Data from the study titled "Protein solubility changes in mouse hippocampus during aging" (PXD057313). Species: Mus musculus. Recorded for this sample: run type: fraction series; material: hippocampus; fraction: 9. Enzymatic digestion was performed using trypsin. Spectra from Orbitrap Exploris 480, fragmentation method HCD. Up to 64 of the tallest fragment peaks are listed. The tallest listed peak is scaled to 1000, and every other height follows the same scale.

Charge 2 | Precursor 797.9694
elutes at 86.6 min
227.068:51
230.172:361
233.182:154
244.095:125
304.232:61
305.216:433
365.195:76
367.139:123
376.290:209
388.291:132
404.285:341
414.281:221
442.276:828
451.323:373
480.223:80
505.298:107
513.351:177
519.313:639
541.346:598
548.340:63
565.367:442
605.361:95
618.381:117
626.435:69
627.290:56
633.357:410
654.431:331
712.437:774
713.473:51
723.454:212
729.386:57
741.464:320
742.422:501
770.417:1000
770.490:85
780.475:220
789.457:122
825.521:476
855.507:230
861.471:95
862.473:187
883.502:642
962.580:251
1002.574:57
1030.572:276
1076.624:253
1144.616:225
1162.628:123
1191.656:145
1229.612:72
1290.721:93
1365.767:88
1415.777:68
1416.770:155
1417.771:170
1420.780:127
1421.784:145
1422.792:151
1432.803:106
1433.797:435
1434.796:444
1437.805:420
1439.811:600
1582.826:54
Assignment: (tmtpro)-VDNHLFNK(tmtpro) (prob. 0.99)
Mods: a TMTpro tag on the N-terminus and a TMTpro tag on K8 | Precursor error: +7.4 ppm | Backbone bonds with an ion: 7 of 7 | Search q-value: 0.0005
Labelled peaks:
227.068:51 "?"
230.172:361 "?"
233.182:154 "?"
244.095:125 "?"
304.232:61 "?"
305.216:433 "tag ion"
365.195:76 "internal-NHL"
367.139:123 "internal-DNH"
376.290:209 "a1"
388.291:132 "?"
404.285:341 "b1"
414.281:221 "?"
442.276:828 "?"
451.323:373 "y1"
480.223:80 "internal-DNHL"
505.298:107 "?"
513.351:177 "?"
519.313:639 "b2"
541.346:598 "?"
548.340:63 "y2-17"
565.367:442 "y2"
605.361:95 "a3"
618.381:117 "?"
626.435:69 "?"
627.290:56 "?"
633.357:410 "b3"
654.431:331 "?"
712.437:774 "y3"
713.473:51 "?"
723.454:212 "?"
729.386:57 "?"
741.464:320 "?"
742.422:501 "a4"
770.417:1000 "b4"
770.490:85 "?"
780.475:220 "?"
789.457:122 "precursor-17^2"
825.521:476 "y4"
855.507:230 "a5"
861.471:95 "?"
862.473:187 "?"
883.502:642 "b5"
962.580:251 "y5"
1002.574:57 "a6"
1030.572:276 "b6"
1076.624:253 "y6"
1144.616:225 "b7"
1162.628:123 "?"
1191.656:145 "y7"
1229.612:72 "?"
1290.721:93 "?"
1365.767:88 "?"
1415.777:68 "?"
1416.770:155 "?"
1417.771:170 "?"
1420.780:127 "?"
1421.784:145 "?"
1422.792:151 "?"
1432.803:106 "?"
1433.797:435 "?"
1434.796:444 "?"
1437.805:420 "?"
1439.811:600 "?"
1582.826:54 "?"